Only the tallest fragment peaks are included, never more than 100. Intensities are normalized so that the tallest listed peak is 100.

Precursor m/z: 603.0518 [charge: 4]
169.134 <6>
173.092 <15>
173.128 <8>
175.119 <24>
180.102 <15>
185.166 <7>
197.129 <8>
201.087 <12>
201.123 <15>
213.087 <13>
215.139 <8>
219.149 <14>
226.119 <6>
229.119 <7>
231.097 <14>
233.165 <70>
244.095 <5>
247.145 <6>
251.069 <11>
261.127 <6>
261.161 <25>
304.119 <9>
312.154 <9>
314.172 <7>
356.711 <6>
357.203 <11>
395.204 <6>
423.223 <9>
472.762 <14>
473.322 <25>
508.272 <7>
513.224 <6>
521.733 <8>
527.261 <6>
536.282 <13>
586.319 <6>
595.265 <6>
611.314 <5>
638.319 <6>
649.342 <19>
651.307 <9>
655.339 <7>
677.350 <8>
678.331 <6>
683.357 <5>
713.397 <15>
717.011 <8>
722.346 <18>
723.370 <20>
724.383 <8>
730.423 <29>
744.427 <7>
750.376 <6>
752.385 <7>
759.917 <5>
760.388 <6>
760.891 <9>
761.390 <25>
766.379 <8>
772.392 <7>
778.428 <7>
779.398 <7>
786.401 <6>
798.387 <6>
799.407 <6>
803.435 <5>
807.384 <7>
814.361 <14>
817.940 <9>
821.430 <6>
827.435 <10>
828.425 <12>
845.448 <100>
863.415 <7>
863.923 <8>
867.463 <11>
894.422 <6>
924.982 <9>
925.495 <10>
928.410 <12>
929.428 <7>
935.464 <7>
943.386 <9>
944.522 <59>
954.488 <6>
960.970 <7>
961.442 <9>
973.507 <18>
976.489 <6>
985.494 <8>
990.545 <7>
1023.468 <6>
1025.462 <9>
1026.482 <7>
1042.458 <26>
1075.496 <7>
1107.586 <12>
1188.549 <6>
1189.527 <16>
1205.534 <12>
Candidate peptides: {"LFVEGHIDYNNYVDQEGIKR": "99%"}
Chemical formula: C108H161N29O34; Calculated monoisotopic mass: 2408.1761 Da; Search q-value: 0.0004; Source protein: Single-stranded DNA-binding protein, mitochondrial (PMEA_00034812, A0AAU9WBY1); Order taken from the database: L1-F2, V3-E4, G5-H6, D8-N10, Q15-E16, G17-K19
Marked peaks: y1 175.12, y4 473.32, y6 730.42, y7 845.45, y7^2 423.22, y8 944.52, y8^2 472.76, y9 1107.59, y10^2 611.31, y13^2 807.38, y14^2 863.92, y16^2 960.97, y18^3 717.01, b2 261.16, b6 683.36, b10 1188.55, y6-NH3 713.40, y6-H2O^2 356.71, y6-NH3^2 357.20, y7-H2O 827.44, y7-NH3 828.43, y13-H2O^2 798.39, b7-H2O 778.43, a2 233.17, int. VE-CO 201.12, int. FV-CO 219.15, int. VE 229.12, int. DQ 244.10, int. FV 247.15

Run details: Source species: Pocillopora acuta. Sample conditions: material: whole larvae (pool of 10); time: planula larva. The peptides result from digestion with trypsin. Run on Q Exactive HF, fragmented with HCD.